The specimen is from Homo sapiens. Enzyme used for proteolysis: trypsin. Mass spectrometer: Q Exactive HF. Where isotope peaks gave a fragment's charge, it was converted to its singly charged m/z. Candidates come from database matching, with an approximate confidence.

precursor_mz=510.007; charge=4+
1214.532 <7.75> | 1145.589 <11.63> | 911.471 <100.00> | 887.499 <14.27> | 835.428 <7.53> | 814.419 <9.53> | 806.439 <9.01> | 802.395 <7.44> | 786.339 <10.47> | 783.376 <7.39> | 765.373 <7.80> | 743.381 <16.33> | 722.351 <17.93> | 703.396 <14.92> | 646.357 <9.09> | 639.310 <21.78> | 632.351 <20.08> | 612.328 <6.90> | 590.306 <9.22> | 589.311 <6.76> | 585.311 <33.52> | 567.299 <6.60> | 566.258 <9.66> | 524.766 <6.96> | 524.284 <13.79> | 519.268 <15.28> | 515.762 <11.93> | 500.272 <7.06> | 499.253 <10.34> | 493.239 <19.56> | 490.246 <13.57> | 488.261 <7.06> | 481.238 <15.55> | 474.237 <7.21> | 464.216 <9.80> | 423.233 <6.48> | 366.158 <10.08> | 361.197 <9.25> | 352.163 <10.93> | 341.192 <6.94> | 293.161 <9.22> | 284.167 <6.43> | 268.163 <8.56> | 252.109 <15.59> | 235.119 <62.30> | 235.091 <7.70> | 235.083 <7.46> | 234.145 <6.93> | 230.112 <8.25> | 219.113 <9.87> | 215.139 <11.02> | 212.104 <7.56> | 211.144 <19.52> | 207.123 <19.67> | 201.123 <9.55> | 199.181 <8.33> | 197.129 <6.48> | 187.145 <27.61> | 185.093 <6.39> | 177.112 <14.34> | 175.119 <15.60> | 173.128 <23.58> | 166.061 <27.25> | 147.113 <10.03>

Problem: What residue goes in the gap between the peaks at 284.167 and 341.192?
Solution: Observed difference: 57.025. Matching residue: glycine (G). Residue mass: 57.021.

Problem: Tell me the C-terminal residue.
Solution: That is lysine (K).

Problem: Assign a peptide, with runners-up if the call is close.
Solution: QTLSSIMMPHPASAPFGHK (prob. 99%)

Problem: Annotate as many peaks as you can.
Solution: {"147.113": "y1", "212.104": "b2-H2O", "230.112": "b2", "284.167": "y2", "293.161": "y5^2+", "341.192": "y3", "366.158": "int. MPH", "488.261": "y4", "499.253": "b5-H2O", "515.762": "y10-H2O^2+", "524.766": "y10^2+", "585.311": "y5", "612.328": "b6-H2O", "639.310": "b12-NH3^2+", "743.381": "y7", "814.419": "y8", "911.471": "y9", "1145.589": "y11"}

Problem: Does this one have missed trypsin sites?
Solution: Count: 0.

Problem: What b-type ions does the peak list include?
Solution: b2.

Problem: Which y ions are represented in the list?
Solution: y1, y2, y3, y4, y5, y7, y8, y9, y10 and y11.